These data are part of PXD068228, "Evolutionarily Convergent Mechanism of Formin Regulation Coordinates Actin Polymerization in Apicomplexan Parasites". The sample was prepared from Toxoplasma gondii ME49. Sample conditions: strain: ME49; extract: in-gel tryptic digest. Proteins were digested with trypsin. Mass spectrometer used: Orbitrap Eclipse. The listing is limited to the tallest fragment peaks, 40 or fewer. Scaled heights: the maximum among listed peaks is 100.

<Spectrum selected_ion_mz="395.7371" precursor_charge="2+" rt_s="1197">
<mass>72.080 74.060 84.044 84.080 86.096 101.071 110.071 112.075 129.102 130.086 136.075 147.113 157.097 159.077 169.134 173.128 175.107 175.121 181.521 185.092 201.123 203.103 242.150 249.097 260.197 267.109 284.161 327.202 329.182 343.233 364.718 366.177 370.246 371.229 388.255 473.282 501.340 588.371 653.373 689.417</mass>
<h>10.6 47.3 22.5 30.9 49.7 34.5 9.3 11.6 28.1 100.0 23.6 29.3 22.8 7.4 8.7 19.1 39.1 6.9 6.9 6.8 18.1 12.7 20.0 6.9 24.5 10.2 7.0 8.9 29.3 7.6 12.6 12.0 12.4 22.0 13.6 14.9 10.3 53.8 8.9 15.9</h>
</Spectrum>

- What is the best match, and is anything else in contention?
  - TTSLQLK 0.99

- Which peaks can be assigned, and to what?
  74.060: a1
84.044: Imm-Q-NH3
84.080: Imm-K-NH3
86.096: Imm-L/I
101.071: Imm-Q
129.102: y1-H2O
130.086: y1-NH3
147.113: y1
173.128: int. SL-CO
175.107: a2
185.092: b2-H2O
201.123: int. SL
203.103: b2
242.150: int. LQ
260.197: y2
329.182: int. SLQ
370.246: y3-H2O
371.229: y3-NH3
388.255: y3
501.340: y4
588.371: y5
689.417: y6

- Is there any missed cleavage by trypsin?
  Count: 0.

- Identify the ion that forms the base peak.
  The peak at m/z 130.086 is y1-NH3: the last residue (K), charge 1+ after loss of ammonia.

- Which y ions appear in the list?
  y1, y2, y3, y4, y5 and y6.